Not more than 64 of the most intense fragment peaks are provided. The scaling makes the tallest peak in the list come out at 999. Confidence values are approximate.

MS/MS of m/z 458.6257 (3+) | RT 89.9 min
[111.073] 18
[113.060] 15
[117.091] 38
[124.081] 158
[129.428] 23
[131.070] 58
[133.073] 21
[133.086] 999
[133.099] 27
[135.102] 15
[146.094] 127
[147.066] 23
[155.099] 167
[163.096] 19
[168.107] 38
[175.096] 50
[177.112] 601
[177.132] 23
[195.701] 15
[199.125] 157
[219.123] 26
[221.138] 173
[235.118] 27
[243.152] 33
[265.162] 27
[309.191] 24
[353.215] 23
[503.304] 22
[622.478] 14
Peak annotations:
b4	353.215
Leading candidate: APLAPKHIKGITK (about even, 60%)

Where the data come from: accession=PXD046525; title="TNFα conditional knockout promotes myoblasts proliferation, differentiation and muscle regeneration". In terms of species, the sample is from Mus musculus. The sample: material: primary myoblasts; genotype: floxed control (Tnf flox); time: 2 days differentiation; extract: nuclear protein fraction. Protein digestion was performed with trypsin. Which instrument and fragmentation? Orbitrap Exploris 480 and HCD.